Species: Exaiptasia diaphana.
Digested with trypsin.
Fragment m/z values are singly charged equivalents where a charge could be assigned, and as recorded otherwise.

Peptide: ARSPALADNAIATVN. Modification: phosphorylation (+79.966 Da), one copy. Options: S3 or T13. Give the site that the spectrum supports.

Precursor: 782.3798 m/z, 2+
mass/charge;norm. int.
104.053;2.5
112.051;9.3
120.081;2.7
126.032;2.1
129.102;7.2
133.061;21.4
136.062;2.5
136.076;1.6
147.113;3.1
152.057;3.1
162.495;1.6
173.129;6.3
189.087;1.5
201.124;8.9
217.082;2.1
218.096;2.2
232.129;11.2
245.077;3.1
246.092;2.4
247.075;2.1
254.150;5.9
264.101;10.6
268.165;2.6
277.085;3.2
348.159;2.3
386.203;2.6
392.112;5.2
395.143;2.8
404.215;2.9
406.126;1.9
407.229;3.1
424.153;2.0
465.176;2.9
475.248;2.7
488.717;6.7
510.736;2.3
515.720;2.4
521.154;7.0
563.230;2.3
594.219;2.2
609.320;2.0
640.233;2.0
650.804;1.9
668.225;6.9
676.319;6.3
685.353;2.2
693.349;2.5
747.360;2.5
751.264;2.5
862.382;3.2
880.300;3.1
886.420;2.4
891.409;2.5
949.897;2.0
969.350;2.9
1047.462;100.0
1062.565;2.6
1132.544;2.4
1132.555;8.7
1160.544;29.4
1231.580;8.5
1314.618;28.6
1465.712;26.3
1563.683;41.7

With the modification on S3 there is a fit to b9(2+) at 488.717, b10 at 1047.462 and b11 at 1160.544; with it on T13 there is not. It is on S3, making the peptide ARS(+79.97)PALADNAIATVN.

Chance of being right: 99%
Ions assigned: 133.061: y1; 232.129: y2; 404.215: y4; 395.143: b3; 563.230: b5; 676.319: b6; 747.360: b7; 862.382: b8; 488.717: b9(2+); 1047.462: b10; 1160.544: b11; 1231.580: b12; 386.203: y4-H2O; 685.353: y7-NH3; 475.248: b10-H3PO4(2+); 515.720: b10-NH3(2+); 1062.565: b11-H3PO4; 1314.618: b13-H2O; 1132.555: a11; 173.129: internal-TV-CO; 201.124: internal-TV